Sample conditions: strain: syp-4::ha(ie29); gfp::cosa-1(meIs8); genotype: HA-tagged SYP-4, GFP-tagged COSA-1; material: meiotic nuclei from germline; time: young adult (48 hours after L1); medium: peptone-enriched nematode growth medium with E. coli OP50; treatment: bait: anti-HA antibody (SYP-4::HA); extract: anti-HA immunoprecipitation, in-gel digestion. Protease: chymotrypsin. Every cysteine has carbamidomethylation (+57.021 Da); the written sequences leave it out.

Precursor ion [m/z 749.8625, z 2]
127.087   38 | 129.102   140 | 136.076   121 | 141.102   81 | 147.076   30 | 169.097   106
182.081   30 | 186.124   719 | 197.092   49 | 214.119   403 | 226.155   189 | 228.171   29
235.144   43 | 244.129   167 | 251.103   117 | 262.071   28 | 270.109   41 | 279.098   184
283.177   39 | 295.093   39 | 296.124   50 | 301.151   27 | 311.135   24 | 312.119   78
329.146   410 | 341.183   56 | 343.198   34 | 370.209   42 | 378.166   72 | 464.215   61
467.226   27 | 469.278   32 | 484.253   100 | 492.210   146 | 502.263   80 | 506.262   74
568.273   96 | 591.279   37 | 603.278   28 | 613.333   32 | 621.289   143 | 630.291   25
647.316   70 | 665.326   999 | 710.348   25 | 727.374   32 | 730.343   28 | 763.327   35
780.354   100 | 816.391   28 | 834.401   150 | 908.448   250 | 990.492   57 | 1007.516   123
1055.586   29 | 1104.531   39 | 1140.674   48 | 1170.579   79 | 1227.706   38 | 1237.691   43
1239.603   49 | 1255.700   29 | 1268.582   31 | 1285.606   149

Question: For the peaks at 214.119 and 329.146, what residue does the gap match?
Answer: The residue matching the gap of 115.027 is aspartate (D), residue mass 115.027.

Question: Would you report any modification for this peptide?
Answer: Nope.

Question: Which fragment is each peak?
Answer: 182.081 y(1); 296.124 y(2); 568.273 y(5); 665.326 y(6); 780.354 y(7); 908.448 y(8); 1007.516 y(9); 1170.579 y(10); 1285.606 y(11); 214.119 b(2); 329.146 b(3); 492.210 b(4); 591.279 b(5); 834.401 b(7); 279.098 y(2)-NH3; 647.316 y(6)-H2O; 763.327 y(7)-NH3; 990.492 y(9)-NH3; 1268.582 y(11)-NH3; 197.092 b(2)-NH3; 311.135 b(3)-H2O; 312.119 b(3)-NH3; 816.391 b(7)-H2O; 186.124 a(2); 301.151 a(3); 464.215 a(4); 226.155 internal-PK; 228.171 internal-VK; 244.129 internal-KD; 283.177 internal-PKG; 341.183 internal-KDP; 343.198 internal-VKD; 370.209 internal-PKGS; 378.166 internal-VDY; 469.278 internal-KDPK; 484.253 internal-PKGSN; 506.262 internal-DYVK; 136.076 Imm-Y

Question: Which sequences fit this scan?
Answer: NVDYVKDPKGSNY
Conf.: confident

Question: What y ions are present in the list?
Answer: y1, y2, y5, y6, y7, y8, y9, y10 and y11.